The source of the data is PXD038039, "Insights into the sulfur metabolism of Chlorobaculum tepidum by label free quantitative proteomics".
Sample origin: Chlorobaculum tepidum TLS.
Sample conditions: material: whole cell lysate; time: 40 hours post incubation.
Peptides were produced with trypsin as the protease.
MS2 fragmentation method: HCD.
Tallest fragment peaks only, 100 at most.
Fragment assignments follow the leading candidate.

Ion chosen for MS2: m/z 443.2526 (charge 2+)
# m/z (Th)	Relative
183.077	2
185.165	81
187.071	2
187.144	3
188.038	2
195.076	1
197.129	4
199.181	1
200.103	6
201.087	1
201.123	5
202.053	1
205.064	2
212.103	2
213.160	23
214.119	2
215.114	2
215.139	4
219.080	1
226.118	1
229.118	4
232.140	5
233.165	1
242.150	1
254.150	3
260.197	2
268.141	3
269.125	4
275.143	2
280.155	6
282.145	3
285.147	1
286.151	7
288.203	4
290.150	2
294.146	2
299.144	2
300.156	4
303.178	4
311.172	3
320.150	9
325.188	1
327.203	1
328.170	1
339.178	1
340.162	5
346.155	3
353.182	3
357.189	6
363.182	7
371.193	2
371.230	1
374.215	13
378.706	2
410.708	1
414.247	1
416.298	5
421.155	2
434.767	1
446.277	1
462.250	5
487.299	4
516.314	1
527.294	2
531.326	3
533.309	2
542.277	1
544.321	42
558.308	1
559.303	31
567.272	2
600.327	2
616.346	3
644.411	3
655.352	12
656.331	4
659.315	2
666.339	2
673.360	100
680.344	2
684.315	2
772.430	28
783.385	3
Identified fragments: y2 = 232.140 | y3 = 363.182 | y4 = 462.250 | y5 = 559.303 | y5(2+) = 280.155 | b2 = 213.160 | b3 = 327.203 | y2-NH3 = 215.114 | y3-NH3 = 346.155 | y5-NH3 = 542.277 | a2 = 185.165 | internal VNP = 311.172 | internal PVM = 328.170
Likeliest peptide: LVNPVMGR
Probability correct: 99%
Intensity explained: 32%
Organism: Chlorobaculum tepidum
Neutral mass: 884.491 Da
Order taken from the database: L1-V2, G7-R8